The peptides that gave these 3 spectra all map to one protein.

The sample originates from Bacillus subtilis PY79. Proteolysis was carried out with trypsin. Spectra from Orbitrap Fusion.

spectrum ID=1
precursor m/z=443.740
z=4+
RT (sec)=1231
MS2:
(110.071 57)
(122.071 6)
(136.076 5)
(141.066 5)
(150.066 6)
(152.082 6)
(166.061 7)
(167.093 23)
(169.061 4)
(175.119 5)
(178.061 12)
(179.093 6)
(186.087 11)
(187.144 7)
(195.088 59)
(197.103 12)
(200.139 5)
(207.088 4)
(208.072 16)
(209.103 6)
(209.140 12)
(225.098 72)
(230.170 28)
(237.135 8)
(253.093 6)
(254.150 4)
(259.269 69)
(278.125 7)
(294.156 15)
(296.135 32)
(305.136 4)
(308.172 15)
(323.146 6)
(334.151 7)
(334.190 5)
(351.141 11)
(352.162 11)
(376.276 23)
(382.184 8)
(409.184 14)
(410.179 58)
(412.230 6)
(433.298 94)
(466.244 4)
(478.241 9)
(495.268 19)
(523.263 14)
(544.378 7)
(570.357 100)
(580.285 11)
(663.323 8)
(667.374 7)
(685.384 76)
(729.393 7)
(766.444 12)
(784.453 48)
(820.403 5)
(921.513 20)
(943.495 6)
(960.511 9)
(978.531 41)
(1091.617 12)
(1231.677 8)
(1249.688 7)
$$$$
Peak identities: 110.071 [Imm-H] | 167.093 [int. GH-28] | 186.087 [int. AN] | 195.088 [int. GH] | 197.103 [a2] | 207.088 [b2-18] | 209.103 [int. HA] | 209.140 [int. HV-28] | 225.098 [b2] | 230.170 [whole tag] | 237.135 [int. HV] | 253.093 [int. DH] | 278.125 [b3-18] | 294.156 [int. GHV] | 296.135 [b3] | 308.172 [int. IGH] | 323.146 [int. HAN] | 334.190 [y4-18^2] | 352.162 [int. HVD] | 376.276 [y1] | 382.184 [a4] | 409.184 [int. GHVD] | 410.179 [b4] | 433.298 [y2] | 495.268 [a5] | 523.263 [b5] | 570.357 [y3] | 580.285 [b6] | 663.323 [b7-18] | 667.374 [y4-18] | 685.384 [y4] | 766.444 [y5-18] | 784.453 [y5] | 921.513 [y6] | 978.531 [y7] | 1091.617 [y8] | 1231.677 [y10-18] | 1249.688 [y10]
Rank 1: SHANIGTIGHVDHGK[+229.1629] (confident)

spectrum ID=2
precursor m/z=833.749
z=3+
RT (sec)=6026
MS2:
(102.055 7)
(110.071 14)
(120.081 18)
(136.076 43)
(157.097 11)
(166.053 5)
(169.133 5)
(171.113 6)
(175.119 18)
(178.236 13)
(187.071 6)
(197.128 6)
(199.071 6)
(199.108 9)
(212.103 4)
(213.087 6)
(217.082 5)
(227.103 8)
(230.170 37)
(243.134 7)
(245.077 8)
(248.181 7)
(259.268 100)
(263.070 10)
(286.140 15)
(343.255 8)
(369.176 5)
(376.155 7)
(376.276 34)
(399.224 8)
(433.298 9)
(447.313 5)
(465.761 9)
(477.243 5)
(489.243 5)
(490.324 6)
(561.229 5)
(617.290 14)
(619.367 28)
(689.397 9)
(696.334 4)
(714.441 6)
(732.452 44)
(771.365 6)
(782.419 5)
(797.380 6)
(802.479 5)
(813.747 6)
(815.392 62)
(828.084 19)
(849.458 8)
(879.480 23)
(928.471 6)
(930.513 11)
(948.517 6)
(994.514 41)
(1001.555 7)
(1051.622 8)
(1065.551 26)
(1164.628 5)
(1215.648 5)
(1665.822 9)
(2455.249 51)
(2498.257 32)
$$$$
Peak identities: 102.055 [y1-18] | 120.081 [Imm-F] | 136.076 [Imm-Y] | 217.082 [y2-18] | 230.170 [whole tag] | 286.140 [int. DAV] | 343.255 [b1] | 376.155 [int. LM[+15.9949]D] | 490.324 [b2] | 617.290 [y5] | 619.367 [b3] | 696.334 [int. PTPERD] | 714.441 [b4-18] | 732.452 [b4] | 797.380 [y7-18] | 815.392 [y7] | 879.480 [b5] | 928.471 [y8] | 930.513 [b6-64] | 994.514 [b6] | 1001.555 [b7-64] | 1065.551 [b7] | 1164.628 [b8] | 1215.648 [b9-64]
Rank 1: [+229.1629]-IFELM[+15.9949]DAVDEYIPTPERDT (confident)

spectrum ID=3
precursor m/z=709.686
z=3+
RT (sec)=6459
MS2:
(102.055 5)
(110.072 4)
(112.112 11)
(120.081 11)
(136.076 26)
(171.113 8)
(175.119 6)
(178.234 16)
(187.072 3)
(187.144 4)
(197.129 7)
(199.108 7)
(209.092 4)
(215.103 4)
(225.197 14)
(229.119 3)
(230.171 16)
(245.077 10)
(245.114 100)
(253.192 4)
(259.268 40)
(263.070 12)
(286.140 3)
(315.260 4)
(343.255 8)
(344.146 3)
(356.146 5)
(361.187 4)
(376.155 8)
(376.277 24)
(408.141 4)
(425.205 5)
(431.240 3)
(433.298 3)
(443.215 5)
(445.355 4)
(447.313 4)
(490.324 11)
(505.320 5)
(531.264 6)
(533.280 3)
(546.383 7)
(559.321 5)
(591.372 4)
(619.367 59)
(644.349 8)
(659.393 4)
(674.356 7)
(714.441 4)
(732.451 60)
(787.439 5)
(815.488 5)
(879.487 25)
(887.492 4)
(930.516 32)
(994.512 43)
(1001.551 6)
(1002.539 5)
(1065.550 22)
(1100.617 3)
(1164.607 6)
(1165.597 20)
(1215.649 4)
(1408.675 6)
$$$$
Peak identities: 102.055 [Imm-E] | 120.081 [Imm-F] | 136.076 [Imm-Y] | 171.113 [int. AV] | 187.072 [int. DA] | 199.108 [int. PT] | 215.103 [int. VD] | 230.171 [whole tag] | 245.077 [int. DE] | 245.114 [y2] | 263.070 [int. M[+15.9949]D] | 286.140 [int. DAV] | 315.260 [a1] | 343.255 [b1] | 344.146 [int. VDE] | 376.155 [int. LM[+15.9949]D] | 408.141 [int. DEY] | 425.205 [y4-18] | 443.215 [y4] | 490.324 [b2] | 591.372 [a3] | 619.367 [b3] | 714.441 [b4-18] | 732.451 [b4] | 815.488 [b5-64] | 879.487 [b5] | 930.516 [b6-64] | 994.512 [b6] | 1001.551 [b7-64] | 1065.550 [b7] | 1100.617 [b8-64] | 1215.649 [b9-64]
Rank 1: [+229.1629]-IFELM[+15.9949]DAVDEYIPTPE (confident)

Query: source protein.
Elongation factor Tu (tuf, P33166).

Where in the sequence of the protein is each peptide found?
SHANIGTIGHVDHGK (11-25), IFELMDAVDEYIPTPE (190-205), IFELMDAVDEYIPTPERDT (190-208).

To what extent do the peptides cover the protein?
34 of 396 amino acid residues (9%).